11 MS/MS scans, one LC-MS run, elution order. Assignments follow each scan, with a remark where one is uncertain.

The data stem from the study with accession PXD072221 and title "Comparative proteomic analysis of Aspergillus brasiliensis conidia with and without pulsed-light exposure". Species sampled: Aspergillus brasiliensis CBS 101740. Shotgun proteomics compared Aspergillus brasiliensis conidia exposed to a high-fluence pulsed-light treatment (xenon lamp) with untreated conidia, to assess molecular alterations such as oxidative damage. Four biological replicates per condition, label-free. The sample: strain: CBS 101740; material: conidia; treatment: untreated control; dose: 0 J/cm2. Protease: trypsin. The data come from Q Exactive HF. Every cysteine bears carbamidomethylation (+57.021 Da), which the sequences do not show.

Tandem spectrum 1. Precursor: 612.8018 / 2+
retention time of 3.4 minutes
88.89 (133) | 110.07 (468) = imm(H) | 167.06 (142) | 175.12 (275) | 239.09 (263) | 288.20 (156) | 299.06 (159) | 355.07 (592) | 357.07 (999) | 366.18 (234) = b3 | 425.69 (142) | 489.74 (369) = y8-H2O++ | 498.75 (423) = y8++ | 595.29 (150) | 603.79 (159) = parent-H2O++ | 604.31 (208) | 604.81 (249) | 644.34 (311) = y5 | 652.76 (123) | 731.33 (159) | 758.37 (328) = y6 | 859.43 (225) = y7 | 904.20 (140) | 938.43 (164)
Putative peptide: LDHTNPEDRK, probable

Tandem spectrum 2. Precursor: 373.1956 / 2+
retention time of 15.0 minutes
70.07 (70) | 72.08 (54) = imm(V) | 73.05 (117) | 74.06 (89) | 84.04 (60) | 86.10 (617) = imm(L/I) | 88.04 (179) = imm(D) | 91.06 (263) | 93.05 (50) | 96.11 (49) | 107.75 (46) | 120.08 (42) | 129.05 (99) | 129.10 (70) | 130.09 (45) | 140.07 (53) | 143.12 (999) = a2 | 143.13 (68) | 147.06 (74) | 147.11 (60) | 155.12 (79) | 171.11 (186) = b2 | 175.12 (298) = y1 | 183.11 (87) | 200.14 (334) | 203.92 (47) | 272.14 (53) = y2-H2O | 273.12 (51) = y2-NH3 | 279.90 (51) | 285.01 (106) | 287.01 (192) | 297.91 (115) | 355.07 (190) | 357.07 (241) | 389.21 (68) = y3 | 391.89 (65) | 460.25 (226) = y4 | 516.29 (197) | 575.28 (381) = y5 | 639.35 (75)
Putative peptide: GLDAVDR, favoured

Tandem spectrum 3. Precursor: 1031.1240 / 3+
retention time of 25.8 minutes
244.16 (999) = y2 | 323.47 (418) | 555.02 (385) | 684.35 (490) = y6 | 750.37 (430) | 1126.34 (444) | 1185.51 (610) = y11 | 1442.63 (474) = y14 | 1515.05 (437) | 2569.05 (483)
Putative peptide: LSGDKGTDKEGDVAM(ox)EGAEGEDAEPEVDPK, uncertain

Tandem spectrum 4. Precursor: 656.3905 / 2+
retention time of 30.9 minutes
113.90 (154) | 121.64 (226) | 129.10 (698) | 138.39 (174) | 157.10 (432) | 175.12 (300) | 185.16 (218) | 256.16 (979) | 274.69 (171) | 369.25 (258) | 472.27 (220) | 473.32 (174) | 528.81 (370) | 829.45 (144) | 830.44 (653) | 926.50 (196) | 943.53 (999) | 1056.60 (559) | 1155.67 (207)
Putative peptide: no confident match

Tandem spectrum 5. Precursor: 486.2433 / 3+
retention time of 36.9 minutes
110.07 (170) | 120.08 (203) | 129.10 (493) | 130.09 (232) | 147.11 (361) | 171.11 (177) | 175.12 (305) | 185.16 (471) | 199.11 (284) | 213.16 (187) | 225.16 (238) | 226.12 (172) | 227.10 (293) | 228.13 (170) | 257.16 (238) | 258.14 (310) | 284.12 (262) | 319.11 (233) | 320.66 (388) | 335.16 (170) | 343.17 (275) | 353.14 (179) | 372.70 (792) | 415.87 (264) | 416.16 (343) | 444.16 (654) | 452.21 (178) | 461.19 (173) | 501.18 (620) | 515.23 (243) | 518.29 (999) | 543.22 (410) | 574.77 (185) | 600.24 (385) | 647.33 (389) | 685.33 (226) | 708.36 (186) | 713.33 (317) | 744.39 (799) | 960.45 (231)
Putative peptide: unassigned

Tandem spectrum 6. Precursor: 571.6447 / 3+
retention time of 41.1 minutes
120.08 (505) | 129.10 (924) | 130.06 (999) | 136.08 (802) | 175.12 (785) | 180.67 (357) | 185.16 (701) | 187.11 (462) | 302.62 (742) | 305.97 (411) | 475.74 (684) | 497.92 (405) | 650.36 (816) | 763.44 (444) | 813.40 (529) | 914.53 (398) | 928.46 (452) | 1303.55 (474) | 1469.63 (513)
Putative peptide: unassigned

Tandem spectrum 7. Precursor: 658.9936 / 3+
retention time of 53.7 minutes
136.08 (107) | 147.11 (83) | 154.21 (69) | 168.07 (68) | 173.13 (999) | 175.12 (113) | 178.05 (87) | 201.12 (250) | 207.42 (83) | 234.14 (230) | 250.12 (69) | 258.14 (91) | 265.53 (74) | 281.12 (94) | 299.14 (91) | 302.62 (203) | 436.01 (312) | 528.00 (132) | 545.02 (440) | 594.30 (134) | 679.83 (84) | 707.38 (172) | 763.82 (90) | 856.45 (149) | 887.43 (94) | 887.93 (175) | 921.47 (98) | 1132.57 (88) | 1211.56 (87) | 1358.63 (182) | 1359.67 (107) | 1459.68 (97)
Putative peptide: no confident match

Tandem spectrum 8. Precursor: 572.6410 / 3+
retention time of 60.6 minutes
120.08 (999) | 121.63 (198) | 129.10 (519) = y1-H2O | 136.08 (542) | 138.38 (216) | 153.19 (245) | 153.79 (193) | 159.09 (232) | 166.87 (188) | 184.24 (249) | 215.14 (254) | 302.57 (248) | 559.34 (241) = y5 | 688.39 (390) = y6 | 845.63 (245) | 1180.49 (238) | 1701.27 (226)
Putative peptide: KSALEGAEEIELDLAK, uncertain

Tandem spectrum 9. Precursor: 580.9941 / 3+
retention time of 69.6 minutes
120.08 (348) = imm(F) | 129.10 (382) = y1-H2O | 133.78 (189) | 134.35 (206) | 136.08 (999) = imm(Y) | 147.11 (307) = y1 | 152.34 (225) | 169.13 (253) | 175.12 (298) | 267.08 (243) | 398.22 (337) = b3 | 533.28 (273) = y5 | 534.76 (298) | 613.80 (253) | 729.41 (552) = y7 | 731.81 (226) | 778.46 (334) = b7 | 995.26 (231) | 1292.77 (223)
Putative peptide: IHFPLVAYAPVISADK, probable

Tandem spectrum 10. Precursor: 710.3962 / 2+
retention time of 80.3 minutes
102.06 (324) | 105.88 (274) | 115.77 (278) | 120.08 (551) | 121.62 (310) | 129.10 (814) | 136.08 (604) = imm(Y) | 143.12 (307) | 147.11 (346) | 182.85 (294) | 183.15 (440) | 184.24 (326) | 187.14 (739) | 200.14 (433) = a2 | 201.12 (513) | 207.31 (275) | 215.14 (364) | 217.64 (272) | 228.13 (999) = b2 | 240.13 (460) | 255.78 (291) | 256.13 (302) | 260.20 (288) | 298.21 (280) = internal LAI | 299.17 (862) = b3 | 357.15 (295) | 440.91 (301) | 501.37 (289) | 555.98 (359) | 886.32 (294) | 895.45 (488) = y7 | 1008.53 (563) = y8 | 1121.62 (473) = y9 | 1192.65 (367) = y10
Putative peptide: NLAILTIDDIYR, probable

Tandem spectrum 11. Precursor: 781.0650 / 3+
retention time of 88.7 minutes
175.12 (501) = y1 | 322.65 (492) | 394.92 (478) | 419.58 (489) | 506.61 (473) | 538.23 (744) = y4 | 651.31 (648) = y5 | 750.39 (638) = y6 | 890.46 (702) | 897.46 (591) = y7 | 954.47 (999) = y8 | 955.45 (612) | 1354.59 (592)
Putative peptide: IADYLAEQLEQLGFVIM(ox)SER, probable